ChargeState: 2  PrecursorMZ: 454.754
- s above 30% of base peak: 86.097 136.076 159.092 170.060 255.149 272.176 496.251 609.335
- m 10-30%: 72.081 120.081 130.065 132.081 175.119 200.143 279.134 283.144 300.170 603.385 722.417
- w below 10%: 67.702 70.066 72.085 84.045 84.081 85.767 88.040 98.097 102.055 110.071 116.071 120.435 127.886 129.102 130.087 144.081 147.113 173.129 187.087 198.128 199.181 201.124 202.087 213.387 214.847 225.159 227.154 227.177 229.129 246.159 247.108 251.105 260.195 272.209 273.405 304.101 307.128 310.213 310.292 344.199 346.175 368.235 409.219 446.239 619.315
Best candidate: WLISYAR, very strong, 99%
Elemental formula: C44H65N11O10
Monoisotopic mass: 907.4916 Da
Matched intensity: 56%
Bond coverage: 6 of 6
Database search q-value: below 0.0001
Order not shown by the fragments: none
Annotated peaks:
ion	m/z
y5	609.335
a2	272.176
immonium L/I	86.097
immonium W	159.092
y4	496.251
immonium Y	136.076
y6	722.417
b2	300.170
y1	175.119
y2-NH3	229.129
y3	409.219
prec-NH3++	446.239
y2	246.159
int(IS-CO)	173.129
int(LI)	227.177
int(IS)	201.124
int(LI-CO)	199.181
int(SY)	251.105

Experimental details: The sample comes from Maribacter sp. MAR_2009_72. The sample: strain: MAR_2009_72 (DSM 29384); material: cells; medium: HaHa_100V with 0.3 g/L casamino acids; treatment: galactose; dose: 2 g/L; time: harvest at OD600 0.25. Cleavage enzyme: trypsin. How were the spectra acquired? On Q Exactive HF, using HCD.